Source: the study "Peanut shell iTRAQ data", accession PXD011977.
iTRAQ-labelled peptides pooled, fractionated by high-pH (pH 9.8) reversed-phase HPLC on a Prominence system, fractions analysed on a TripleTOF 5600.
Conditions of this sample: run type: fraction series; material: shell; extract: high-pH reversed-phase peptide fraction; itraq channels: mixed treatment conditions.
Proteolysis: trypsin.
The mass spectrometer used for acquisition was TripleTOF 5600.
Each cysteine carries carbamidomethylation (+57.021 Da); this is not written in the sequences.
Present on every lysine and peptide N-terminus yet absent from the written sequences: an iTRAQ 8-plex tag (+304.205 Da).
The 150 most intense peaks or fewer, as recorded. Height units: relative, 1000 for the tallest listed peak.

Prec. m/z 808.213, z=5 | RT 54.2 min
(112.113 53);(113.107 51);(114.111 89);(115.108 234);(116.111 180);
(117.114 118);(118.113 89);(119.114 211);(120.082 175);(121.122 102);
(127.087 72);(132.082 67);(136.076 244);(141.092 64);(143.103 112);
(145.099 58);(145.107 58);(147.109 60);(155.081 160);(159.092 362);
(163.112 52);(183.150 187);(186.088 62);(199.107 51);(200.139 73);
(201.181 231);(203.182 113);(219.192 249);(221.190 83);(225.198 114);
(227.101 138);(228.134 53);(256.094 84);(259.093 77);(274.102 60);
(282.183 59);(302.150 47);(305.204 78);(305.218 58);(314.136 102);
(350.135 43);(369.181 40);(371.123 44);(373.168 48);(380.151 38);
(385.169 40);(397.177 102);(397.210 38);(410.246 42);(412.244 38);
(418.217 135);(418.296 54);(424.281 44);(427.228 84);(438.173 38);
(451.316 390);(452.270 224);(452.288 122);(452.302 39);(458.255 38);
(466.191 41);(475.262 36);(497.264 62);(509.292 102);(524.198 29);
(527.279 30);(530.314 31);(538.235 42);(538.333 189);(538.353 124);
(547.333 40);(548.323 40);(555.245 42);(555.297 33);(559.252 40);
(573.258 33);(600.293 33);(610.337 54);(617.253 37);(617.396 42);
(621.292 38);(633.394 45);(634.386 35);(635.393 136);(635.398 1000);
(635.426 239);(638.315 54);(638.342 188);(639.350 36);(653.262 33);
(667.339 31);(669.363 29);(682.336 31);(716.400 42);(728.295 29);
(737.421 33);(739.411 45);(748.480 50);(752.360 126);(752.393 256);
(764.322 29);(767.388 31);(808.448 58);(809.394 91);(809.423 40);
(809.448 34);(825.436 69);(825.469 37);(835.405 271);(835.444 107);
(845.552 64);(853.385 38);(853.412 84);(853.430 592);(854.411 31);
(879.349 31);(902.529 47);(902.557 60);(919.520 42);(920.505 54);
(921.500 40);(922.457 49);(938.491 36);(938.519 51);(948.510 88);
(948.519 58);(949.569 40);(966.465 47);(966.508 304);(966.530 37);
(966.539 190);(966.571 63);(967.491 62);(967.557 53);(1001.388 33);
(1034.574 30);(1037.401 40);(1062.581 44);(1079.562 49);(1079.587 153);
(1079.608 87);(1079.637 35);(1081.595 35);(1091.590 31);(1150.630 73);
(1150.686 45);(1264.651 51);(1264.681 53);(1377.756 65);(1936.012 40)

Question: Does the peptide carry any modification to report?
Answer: None to report.

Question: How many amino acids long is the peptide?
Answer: 32 residues.

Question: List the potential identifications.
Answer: FGENTIIANIDTGVWPESTSFDDTGYGPIPSK (99%)

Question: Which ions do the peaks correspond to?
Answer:
reporter	113.107
reporter	114.111
reporter	115.108
reporter	116.111
reporter	117.114
reporter	118.113
reporter	119.114
reporter	121.122
Y immonium	136.076
W immonium	159.092
internal DTG-H2O	256.094
internal DTG	274.102
internal PES	314.136
internal SFD	350.135
internal DTGV	373.168
a1	424.281
y1	451.316
b1	452.288
b2	509.292
y2	538.353
a3	610.337
y3-H2O	617.396
y3	635.398
b3	638.342
b3 isotope	639.350
y4	748.480
b4	752.393
a5	825.436
b5-H2O	835.405
y5	845.552
b5	853.430
y6	902.557
a6	938.519
b6-H2O	948.510
b6	966.508
b7-NH3	1062.581
b7	1079.608
b8	1150.630
b9	1264.681
b10	1377.756
b15	1936.012

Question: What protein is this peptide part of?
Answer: Subtilisin-like protease (Ahy_A04g017838, A0A445DC98), residues 140 to 171.

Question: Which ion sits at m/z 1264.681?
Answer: The peak at m/z 1264.681 is b9: the first 9 residues (FGENTIIAN), charge 1+.

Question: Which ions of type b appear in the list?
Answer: b1, b2, b3, b4, b5, b6, b7, b8, b9, b10 and b15.